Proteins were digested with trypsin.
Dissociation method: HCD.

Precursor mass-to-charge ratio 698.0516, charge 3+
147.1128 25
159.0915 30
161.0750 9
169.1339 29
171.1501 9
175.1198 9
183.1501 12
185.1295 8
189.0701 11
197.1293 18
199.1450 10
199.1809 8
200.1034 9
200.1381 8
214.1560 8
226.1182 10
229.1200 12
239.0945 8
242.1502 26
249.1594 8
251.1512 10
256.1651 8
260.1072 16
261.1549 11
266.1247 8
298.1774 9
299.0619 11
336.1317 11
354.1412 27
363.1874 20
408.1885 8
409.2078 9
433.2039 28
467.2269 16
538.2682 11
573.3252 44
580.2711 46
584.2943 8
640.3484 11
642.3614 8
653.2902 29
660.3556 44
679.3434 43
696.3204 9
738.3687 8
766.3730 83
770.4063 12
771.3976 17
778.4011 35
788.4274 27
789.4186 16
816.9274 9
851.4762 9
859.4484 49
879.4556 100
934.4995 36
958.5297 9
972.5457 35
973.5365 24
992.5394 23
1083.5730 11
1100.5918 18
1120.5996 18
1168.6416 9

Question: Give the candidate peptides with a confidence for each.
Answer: SEHIADLLIQLAQSPLSEK [0.99]

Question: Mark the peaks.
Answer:
  147.1128 y1
  363.1874 y3
  573.3252 y5
  660.3556 y6
  859.4484 y8
  972.5457 y9
  1100.5918 y10
  354.1412 b3
  467.2269 b4
  538.2682 b5
  653.2902 b6
  766.3730 b7
  879.4556 b8
  992.5394 b9
  1120.5996 b10
  770.4063 y7-H2O
  771.3976 y7-NH3
  1083.5730 y10-NH3
  336.1317 b3-H2O
  185.1295 int IA
  200.1034 int AQ
  214.1560 int IQ-CO
  229.1200 int DL
  242.1502 int IQ
  251.1512 int HI
  298.1774 int SPL

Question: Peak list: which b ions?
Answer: b3, b4, b5, b6, b7, b8, b9 and b10.